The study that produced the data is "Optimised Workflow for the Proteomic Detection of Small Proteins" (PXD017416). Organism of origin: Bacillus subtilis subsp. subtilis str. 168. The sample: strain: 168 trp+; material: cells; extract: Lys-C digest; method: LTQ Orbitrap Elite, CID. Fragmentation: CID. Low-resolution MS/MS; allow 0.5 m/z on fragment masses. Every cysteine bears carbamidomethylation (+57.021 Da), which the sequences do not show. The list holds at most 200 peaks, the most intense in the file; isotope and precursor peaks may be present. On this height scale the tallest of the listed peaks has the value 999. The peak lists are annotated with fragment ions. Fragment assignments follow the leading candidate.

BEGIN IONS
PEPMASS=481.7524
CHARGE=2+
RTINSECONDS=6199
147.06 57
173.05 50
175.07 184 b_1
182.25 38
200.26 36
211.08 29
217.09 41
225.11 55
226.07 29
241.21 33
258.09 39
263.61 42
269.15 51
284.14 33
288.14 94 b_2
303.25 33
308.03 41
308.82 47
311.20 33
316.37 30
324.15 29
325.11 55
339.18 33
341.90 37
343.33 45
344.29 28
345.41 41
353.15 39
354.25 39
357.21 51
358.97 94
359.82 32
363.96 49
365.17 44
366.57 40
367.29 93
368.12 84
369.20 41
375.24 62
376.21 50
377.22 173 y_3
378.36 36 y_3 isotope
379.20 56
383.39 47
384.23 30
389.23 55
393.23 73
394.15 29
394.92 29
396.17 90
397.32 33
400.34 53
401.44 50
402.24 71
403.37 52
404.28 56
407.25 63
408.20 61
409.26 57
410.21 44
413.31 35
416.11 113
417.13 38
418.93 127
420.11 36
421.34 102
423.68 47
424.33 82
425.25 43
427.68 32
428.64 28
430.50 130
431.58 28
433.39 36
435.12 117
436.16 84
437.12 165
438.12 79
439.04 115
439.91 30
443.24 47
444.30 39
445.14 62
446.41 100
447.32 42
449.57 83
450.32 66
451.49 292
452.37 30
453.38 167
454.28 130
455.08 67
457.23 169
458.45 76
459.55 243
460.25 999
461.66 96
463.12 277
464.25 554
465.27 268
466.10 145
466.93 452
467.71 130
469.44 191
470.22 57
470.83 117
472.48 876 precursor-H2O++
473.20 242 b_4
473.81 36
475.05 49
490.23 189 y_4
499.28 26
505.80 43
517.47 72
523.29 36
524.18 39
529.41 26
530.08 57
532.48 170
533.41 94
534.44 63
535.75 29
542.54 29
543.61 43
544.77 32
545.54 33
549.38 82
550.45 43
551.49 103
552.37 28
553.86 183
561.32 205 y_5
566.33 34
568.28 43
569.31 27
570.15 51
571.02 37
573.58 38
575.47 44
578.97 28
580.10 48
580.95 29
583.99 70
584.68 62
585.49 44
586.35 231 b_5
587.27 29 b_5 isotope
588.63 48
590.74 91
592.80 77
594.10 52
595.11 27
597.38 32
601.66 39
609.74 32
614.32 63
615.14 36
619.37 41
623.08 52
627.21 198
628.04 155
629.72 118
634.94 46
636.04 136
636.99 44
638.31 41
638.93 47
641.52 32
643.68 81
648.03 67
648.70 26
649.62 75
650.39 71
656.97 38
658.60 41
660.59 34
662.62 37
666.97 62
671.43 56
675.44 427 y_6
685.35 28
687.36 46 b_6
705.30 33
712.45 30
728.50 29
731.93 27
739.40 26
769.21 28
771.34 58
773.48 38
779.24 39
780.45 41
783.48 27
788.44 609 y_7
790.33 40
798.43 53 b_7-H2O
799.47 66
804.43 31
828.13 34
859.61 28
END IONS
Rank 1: (+43.01)-MLNALTEK
Certainty: very likely
Elemental formula: C40H71N11O14S | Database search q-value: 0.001 | From protein: Cytochrome c oxidase subunit 1 (ctaD, P24010) | Protein positions: 1-8 | Precursor neutral mass: 961.490 Da | Stretches of unproven order: E7-K8